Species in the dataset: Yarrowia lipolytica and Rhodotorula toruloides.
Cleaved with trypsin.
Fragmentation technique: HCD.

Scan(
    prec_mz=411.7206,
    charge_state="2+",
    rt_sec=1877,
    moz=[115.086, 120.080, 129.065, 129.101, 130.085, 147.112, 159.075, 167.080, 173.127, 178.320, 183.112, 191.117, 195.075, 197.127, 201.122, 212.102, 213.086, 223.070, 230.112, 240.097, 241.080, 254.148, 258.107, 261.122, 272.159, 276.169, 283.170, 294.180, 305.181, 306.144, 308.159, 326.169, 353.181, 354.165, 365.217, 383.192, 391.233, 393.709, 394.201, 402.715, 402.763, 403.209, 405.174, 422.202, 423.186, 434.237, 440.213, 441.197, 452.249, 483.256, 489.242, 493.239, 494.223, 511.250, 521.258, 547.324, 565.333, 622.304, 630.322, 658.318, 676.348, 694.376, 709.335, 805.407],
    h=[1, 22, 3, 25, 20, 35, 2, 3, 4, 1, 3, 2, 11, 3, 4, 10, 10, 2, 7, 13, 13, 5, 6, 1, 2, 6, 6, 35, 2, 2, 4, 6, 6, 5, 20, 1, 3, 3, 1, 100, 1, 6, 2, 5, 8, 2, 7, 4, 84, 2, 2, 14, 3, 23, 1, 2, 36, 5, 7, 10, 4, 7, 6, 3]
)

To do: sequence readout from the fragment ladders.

Precursor at m/z 411.7206 and 2+, hence neutral mass 821.427 Da.

y series, read from the C-terminus, beginning at water plus a proton (19.018):
y1 147.112: +128.094 = K
y2 294.180: +147.068 = F
y3 365.217: +71.037 = A
y4 452.249: +87.032 = S
y5 565.333: +113.084 = L/I
y6 694.376: +129.043 = E
Step from the last y ion to MH+: 128.06 = Q

The match is the peptide QEISAFK. Its calculated mass is 821.428 Da. The masses do not tell L from I, so that choice is not read from the ladders.

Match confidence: 0.99
Identified fragments: imm. F (120.080) | y1-H2O (129.101) | y1-NH3 (130.085) | y1 (147.112) | internal SA (159.075) | internal IS-CO (173.127) | internal IS-H2O (183.112) | internal IS (201.122) | a2 (230.112) | b2-H2O (240.097) | b2-NH3 (241.080) | internal ISA-H2O (254.148) | b2 (258.107) | internal ISA (272.159) | y2-H2O (276.169) | y5²⁺ (283.170) | y2 (294.180) | internal SAF (306.144) | b3-H2O (353.181) | b3-NH3 (354.165) | y3 (365.217) | precursor-H2O²⁺ (402.715) | precursor-NH3²⁺ (403.209) | y4-H2O (434.237) | b4-H2O (440.213) | b4-NH3 (441.197) | y4 (452.249) | b5-H2O (511.250) | y5-H2O (547.324) | y5 (565.333) | b6-H2O (658.318) | y6 (694.376)